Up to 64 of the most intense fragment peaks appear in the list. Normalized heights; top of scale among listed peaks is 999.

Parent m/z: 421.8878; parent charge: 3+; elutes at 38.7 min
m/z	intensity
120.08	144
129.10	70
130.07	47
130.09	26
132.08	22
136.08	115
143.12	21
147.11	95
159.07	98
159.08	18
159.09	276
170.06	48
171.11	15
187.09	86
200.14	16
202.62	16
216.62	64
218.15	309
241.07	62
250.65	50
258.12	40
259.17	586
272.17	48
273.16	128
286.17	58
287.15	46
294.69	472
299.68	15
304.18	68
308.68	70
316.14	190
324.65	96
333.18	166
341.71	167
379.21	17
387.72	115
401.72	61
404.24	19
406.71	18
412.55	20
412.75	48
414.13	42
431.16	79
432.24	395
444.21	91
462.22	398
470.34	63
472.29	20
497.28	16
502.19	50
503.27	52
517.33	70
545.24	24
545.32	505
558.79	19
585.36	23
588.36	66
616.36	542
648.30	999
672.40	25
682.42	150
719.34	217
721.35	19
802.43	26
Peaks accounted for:
147.11 y1 +K
218.15 y2 +A
333.18 y3 +D
462.22 y4 +E
648.30 y5 +W
324.65 y5^2
719.34 y6 +A
558.79 y9^2 +RQL
304.18 b2 +FR
432.24 b3 +Q
216.62 b3^2
545.32 b4 +L
273.16 b4^2
616.36 b5 +A
308.68 b5^2
802.43 b6 +W
401.72 b6^2
129.10 y1-18
130.09 y1-17
200.14 y2-18
444.21 y4-18
316.14 y5-17^2
287.15 b2-17
299.68 b5-18^2
404.24 a3
517.33 a4
588.36 a5
258.12 int. AW
431.16 int. WED
502.19 int. AWED
120.08 imm F
159.09 imm W
Top hit: FRQLAWEDAK
Conf.: high
Alternatives: n/a
PTMs: none
Elemental formula: C58H86N16O16
Calculated mass: 1262.6408 Da
Intensity explained: 67%
Bond coverage: 9 of 9
Organism: Homo sapiens
Precursor neutral mass: 1262.642 Da
Order not shown by the fragments: none

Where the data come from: Origin (species): Homo sapiens. Ions fragmented via HCD.